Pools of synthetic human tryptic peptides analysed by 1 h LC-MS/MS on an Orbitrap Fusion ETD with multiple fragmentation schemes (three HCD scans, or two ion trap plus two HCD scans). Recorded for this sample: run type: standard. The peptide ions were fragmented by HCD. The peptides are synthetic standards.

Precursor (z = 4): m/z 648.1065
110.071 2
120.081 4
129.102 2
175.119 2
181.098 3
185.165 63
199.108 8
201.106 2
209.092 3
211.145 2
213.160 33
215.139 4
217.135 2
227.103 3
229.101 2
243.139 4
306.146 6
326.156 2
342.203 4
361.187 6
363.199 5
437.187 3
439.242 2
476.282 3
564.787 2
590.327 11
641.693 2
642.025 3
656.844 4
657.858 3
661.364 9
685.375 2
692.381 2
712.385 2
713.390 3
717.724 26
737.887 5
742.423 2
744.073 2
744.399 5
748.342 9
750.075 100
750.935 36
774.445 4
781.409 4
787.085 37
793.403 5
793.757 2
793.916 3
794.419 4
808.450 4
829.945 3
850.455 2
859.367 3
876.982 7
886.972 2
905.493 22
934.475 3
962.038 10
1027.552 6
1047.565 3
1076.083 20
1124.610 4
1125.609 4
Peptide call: VLEPPMLGHDLRLALC[+57.0215]LANLTSR
Confidence: secure
PTMs: carbamidomethylation on C16
Molecular formula: C113H193N33O32S2
Explained intensity: 75%
Observed mass: 2588.397 Da
Order not shown by the fragments: V1-L2, L11-A14, T21-S22
Fragment assignments: 750.075: y20 3+, 185.165: a2, 750.935: y13 2+, 213.160: b2, 717.724: y19 3+, 905.493: y16 2+, 1076.083: y19 2+, 590.327: y5, 962.038: y17 2+, 661.364: y6, 199.108: int. EP-CO, 876.982: y15 2+, 1027.552: y18 2+, 363.199: y3, 342.203: b3, 215.139: int. LT, 1124.610: y20 2+, 808.450: y14 2+, 774.445: y7, 209.092: int. EP-H2O, 934.475: y8, 642.025: y17 3+ isotope, 1047.565: y9, 476.282: y4, 227.103: int. EP, 229.101: int. PM, 685.375: y18 3+, 201.106: int. PM-CO, 175.119: y1, 641.693: y17 3+, 742.423: y13-NH3 2+, 326.156: int. PPM, 110.071: H immonium